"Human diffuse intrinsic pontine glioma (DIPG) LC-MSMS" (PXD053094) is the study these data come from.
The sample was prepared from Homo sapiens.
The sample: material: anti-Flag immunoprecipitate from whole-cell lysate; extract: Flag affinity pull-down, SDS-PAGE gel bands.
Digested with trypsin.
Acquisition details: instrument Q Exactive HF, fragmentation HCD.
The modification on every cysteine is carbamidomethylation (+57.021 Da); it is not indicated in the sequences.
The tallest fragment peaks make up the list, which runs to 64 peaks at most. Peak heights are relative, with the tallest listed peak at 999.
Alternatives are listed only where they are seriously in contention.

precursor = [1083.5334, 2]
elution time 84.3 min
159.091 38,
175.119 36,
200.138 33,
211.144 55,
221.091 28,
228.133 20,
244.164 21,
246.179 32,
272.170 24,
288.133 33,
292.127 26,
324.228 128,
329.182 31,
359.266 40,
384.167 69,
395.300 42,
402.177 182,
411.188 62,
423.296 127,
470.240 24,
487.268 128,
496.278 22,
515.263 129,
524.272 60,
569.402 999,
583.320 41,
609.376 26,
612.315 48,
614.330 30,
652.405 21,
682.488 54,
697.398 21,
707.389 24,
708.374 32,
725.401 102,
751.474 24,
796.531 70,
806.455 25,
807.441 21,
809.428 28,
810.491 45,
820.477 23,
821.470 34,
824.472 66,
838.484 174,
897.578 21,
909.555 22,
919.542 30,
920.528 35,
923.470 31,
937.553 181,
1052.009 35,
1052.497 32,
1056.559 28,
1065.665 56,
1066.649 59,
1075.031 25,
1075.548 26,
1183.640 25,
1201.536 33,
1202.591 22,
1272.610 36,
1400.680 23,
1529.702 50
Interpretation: (-18.01)-EELGLIEQAYDNPHEALSR (weak, 40%); another sequence or form (weak, 60%)
Identified fragments: [(411.188, "b_4"), (524.272, "b_5"), (1529.702, "y_13"), (175.119, "y_1"), (1272.610, "y_11"), (923.470, "y_8"), (809.428, "y_7"), (496.278, "a_5")]